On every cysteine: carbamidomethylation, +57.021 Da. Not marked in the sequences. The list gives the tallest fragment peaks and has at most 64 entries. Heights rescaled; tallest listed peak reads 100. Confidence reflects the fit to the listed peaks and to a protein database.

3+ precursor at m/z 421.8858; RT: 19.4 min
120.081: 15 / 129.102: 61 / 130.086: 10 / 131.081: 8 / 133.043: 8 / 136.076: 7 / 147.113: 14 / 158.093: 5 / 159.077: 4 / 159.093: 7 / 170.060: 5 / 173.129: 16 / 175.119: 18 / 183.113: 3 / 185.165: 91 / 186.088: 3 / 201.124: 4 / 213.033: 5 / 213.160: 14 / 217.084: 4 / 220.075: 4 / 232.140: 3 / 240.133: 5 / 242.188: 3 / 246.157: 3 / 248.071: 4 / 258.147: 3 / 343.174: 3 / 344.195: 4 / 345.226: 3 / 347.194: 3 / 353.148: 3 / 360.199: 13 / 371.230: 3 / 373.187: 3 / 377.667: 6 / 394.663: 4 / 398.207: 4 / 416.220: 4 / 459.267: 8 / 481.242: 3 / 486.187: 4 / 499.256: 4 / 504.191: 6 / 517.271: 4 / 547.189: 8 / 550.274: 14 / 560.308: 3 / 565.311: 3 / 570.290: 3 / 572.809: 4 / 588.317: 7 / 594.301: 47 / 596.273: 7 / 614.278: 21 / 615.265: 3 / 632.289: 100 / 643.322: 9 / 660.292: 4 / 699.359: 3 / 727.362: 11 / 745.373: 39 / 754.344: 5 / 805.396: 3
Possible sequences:
  KSQFGQEVNAR (very likely)
Precursor mass error: -0.9 ppm; Share of listed intensity explained: 13%; Backbone bonds with an ion: 6 of 10; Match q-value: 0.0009; Taxon: Dicentrarchus labrax; Measured neutral mass: 1262.636 Da
Ion assignments: 175.119 y1 | 120.081 F immonium | 360.199 y3 | 459.267 y4 | 588.317 y5 | 158.093 y1-NH3 | 416.220 p-NH3+++ | 344.195 b3 | 343.174 y3-NH3 | 570.290 y5-H2O | 699.359 y6-NH3 | 246.157 y2 | 805.396 b7

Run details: The sample originates from Dicentrarchus labrax. Recorded for this sample: material: blood serum. The proteins were cleaved with trypsin. For these measurements the instrument was Orbitrap Exploris 480.